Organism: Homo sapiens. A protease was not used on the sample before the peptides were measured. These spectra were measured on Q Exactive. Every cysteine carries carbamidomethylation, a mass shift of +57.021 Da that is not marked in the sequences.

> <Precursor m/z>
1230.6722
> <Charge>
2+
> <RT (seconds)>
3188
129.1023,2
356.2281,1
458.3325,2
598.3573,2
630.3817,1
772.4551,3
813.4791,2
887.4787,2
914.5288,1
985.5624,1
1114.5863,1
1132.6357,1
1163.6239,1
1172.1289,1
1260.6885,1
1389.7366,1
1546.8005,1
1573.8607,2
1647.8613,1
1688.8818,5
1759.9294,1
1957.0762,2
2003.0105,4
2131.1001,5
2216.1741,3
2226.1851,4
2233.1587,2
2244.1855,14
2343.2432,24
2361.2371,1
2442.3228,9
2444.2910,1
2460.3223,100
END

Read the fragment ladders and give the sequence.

Neutral mass 2459.330 Da (precursor m/z 1230.6722, 2+).

y ladder, starting at 19.018 for water plus a proton, read from the C-terminus:
y 458.3325: +439.3147 = a gap, not read here
y 630.3817: +172.0492 = a gap consistent with D + G
y 772.4551: +142.0734 = a gap consistent with A + A
y 887.4787: +115.0236 = D
y 1546.8005: +659.3218 = a gap, not read here
y 1647.8613: +101.0608 = T
y 2233.1587: +585.2974 = a gap, not read here
y 2361.2371: +128.0784 = K
How far from the last y ion to MH+? 99.10 = V

b fragments, read from the N-terminus, starting with one proton (1.007):
b 356.2281: +355.2208 = a gap, not read here
b 598.3573: +242.1292 = a gap consistent with E + L/I, or K + N
b 813.4791: +215.1218 = a gap consistent with K + S
b 914.5288: +101.0497 = T
b 985.5624: +71.0336 = A
b 1132.6357: +147.0733 = F
b 1260.6885: +128.0528 = Q
b 1389.7366: +129.0481 = E
b 1573.8607: +184.1241 = a gap consistent with A + L/I
b 1688.8818: +115.0211 = D
b 1759.9294: +71.0476 = A
b 2003.0105: +243.0811 = a gap consistent with D + Q, or E + N, or G + W
b 2131.1001: +128.0896 = K
b 2244.1855: +113.0854 = L/I
b 2343.2432: +99.0577 = V
MH+ less water exceeds the last b ion by 99.08, corresponding to V

The complement of y 2233.1587 lies 128.04 from b 356.2281: Q
The complement of y 630.3817 lies 71.03 from b 1759.9294: A

From these steps alone: VKQ[242.1292][215.1218]TAFQE[184.1241]DAA[172.0492]KLVV. L stands for leucine or isoleucine, which have the same mass.

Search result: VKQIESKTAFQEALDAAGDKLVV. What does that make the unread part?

- IE: calculated 242.127, observed 242.1292
- SK: calculated 215.127, observed 215.1218
- AL: calculated 184.121, observed 184.1241
- GD: calculated 172.048, observed 172.0492
Its calculated mass is 2459.327 Da, and the precursor gives 2459.330.

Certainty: 0.99
Ions assigned: 2460.3223 p | 2343.2432 b(22) | 2244.1855 b(21) | 2131.1001 b(20) | 1688.8818 b(15) | 2003.0105 b(19) | 2226.1851 b(21)-H2O | 772.4551 y(8) | 2216.1741 y(21)-NH3 | 813.4791 b(7) | 458.3325 y(4) | 1573.8607 b(14) | 887.4787 y(9) | 2233.1587 y(21) | 598.3573 b(5) | 1389.7366 b(12) | 1546.8005 y(15) | 914.5288 b(8) | 985.5624 b(9) | 2361.2371 y(22) | 1647.8613 y(16) | 1260.6885 b(11) | 356.2281 b(3) | 630.3817 y(6) | 1172.1289 b(22)++ | 1759.9294 b(16) | 1163.6239 b(22)-NH3++ | 1132.6357 b(10)